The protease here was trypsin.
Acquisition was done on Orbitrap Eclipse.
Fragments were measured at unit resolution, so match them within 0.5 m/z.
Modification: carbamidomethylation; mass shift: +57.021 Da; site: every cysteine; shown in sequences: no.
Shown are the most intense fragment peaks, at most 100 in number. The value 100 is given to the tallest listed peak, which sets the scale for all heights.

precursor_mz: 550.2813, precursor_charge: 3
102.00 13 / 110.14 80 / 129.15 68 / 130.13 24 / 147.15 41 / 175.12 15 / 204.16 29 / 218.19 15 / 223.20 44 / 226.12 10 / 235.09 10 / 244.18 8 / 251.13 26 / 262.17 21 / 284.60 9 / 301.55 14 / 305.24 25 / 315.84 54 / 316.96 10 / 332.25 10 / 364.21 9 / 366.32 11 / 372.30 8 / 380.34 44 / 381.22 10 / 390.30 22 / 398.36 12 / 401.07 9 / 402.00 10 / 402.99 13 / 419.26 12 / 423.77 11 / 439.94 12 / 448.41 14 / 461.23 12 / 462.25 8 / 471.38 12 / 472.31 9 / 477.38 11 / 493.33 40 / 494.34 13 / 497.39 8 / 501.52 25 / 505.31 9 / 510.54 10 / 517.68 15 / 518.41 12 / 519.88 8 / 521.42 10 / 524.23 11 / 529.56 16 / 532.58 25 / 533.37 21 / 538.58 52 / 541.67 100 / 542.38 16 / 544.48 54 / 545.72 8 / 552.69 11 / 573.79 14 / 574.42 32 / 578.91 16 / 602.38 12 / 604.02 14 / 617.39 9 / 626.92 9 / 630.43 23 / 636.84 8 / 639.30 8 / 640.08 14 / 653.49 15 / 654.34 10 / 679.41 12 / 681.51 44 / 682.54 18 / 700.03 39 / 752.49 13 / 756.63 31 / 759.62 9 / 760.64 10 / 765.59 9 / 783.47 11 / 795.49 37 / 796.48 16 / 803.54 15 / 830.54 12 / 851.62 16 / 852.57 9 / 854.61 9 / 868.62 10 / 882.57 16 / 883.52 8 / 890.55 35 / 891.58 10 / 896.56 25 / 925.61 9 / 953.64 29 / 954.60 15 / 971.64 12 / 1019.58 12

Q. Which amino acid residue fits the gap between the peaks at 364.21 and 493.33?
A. The residue mass of glutamate (E) is 129.04, which matches the gap of 129.12.

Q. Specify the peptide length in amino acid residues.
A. 14 residues in total.

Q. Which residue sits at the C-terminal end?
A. It is lysine (K).

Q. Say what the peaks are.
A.
110.14  immonium H
129.15  y1-H2O
147.15  y1
223.20  a2
244.18  y2-H2O
251.13  b2
262.17  y2
315.84  b5^2+
364.21  b3
372.30  y3-H2O
380.34  b6^2+
390.30  y3
423.77  b7^2+
493.33  b4
494.34  b4 isotope
510.54  y9^2+
538.58  b9^2+
544.48  parent-H2O^3+
573.79  b10^2+
574.42  y5
578.91  y10^2+
630.43  b5 or b11^2+
700.03  y12^2+
756.63  y13^2+
803.54  y7
890.55  y8
891.58  y8 isotope
1019.58  y9

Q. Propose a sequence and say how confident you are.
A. HIIEHESNDALKDK
Posterior probability: 99%
Alternatives: none

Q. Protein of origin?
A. LETM1 family protein (TGME49_288400, S8EWP8), residues 433 to 446.

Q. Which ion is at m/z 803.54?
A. Peak m/z 803.54 -> y7: the last 7 residues (NDALKDK), charge 1+.